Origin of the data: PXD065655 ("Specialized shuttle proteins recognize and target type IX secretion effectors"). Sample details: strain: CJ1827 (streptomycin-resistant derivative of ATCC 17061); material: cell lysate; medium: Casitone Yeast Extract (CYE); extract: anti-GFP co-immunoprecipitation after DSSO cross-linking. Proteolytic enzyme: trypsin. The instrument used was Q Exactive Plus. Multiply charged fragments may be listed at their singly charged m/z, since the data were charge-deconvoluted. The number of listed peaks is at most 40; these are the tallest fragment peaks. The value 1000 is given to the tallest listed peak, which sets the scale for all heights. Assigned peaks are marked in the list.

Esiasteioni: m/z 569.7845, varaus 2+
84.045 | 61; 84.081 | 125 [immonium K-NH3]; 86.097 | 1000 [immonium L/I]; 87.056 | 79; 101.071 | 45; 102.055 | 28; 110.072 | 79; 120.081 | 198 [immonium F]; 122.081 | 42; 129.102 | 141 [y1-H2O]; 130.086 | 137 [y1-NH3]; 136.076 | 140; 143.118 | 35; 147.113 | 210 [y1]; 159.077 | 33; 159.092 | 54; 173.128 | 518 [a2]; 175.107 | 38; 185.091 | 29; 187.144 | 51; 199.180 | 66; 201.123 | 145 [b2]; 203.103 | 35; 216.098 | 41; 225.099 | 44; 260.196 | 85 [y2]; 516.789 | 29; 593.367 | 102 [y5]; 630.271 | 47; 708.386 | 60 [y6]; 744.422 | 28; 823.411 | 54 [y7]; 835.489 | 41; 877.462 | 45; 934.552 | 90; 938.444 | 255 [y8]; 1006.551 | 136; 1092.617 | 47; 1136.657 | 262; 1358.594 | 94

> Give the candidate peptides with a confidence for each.
SLDDN[Deamidated]FSVIK
Confidence: 0.99
Close rivals: none close

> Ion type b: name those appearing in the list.
b2.

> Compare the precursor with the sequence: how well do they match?
The theoretical value, m/z 569.7850, yields a relative error of -0.8 ppm.

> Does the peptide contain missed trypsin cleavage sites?
The peptide contains none.

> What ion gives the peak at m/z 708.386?
That peak, m/z 708.386, is y6: the last 6 residues (NFSVIK), charge 1+.